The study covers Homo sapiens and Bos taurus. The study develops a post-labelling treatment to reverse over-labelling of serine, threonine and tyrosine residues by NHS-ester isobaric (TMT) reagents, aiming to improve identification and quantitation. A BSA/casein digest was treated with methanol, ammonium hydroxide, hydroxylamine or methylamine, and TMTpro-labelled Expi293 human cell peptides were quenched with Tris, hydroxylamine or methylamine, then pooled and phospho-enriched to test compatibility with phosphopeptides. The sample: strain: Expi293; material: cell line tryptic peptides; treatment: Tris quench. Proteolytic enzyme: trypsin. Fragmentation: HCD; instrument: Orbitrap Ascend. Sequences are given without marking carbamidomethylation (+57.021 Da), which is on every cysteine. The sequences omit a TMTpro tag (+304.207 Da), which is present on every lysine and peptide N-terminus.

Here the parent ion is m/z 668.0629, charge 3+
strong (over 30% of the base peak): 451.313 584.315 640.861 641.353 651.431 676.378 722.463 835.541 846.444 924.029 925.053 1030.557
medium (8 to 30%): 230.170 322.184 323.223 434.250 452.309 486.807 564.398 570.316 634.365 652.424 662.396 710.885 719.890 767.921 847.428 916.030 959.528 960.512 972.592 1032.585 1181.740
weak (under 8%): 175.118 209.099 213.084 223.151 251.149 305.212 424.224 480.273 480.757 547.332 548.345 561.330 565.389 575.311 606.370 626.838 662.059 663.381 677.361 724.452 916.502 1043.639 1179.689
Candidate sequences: {"ELSPDIAHLASLK": "99%"}
Precursor error: -4.3 ppm
Share of listed intensity explained: 67%
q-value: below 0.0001
Observed mass: 2001.167 Da
Order not fixed by the main ion series: P4-D5
Peak assignments: internal AH 209.099, internal PD 213.084, internal HL-CO 223.151, internal HL 251.149, intact tag 305.212, internal IAH 322.184, b1 434.250, y1 451.313, y6 2+ 486.807, b2 547.332, y2 564.398, b8-H2O 2+ 575.311, b8 2+ 584.315, a3 606.370, b3 634.365, b9 2+ 640.861, y3 651.431, precursor-H2O 3+ 662.059, precursor-NH3 3+ 662.396, b10 2+ 676.378, b11-H2O 2+ 710.885, b11 2+ 719.890, y4 722.463, y5 835.541, b5 846.444, b6 959.528, y6 972.592, b7 1030.557, y7 1043.639